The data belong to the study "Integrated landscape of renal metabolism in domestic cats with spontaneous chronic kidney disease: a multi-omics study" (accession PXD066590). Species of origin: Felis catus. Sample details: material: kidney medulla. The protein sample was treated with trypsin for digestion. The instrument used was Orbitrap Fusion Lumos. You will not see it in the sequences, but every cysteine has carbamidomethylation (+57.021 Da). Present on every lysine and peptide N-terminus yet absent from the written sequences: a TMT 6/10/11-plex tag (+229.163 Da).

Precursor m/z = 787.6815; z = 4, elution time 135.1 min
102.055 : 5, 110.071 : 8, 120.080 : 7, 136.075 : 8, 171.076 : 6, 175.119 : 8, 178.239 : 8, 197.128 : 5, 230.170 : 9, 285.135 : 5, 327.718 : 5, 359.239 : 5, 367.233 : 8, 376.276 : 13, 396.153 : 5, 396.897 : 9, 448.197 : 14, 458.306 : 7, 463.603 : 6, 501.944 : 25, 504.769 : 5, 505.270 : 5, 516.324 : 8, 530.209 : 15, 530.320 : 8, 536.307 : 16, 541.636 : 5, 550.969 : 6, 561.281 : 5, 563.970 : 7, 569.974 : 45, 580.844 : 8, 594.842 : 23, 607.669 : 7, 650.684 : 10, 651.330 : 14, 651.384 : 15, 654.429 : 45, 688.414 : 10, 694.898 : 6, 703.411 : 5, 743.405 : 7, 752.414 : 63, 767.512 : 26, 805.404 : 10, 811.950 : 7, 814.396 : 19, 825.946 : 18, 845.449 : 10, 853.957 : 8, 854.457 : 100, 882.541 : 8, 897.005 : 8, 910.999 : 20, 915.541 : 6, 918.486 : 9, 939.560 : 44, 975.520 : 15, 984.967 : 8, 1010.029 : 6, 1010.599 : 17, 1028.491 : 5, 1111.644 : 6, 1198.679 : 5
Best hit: KTFSHELSDFGLESTAGDIPVVAIR
How sure: very high
Also possible: none in contention
Formula: C136[13C]8H229N33[15N]2O43 | Monoisotopic mass: 3146.7018 Da | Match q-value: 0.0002 | From protein: Protein disulfide-isomerase (PDIA3, A0ABI8ACP4) | Residues: 305-329 | Taxon: Felis catus | Order not shown by the fragments: K1-H5, P20-V21, A23-I24
Fragment assignments: immonium E (102.055) | immonium H (110.071) | immonium F (120.080) | y1 (175.119) | int. PV (197.128) | intact tag (230.170) | y6++ (327.718) | y3 (359.239) | int. PVVA (367.233) | b6+++ (396.897) | y4 (458.306) | b8+++ (463.603) | b9+++ (501.944) | b5++ (530.320) | b10+++ (550.969) | b11+++ (569.974) | b6++ (594.842) | b12+++ (607.669) | b13+++ (650.684) | b7++ (651.384) | y6 (654.429) | b8++ (694.898) | b9-H2O++ (743.405) | b9++ (752.414) | y7 (767.512) | b10++ (825.946) | b11-H2O++ (845.449) | b11++ (854.457) | y8 (882.541) | b12++ (910.999) | y9 (939.560) | b13++ (975.520) | b14-H2O++ (1010.029) | y10 (1010.599) | y11 (1111.644) | y12 (1198.679)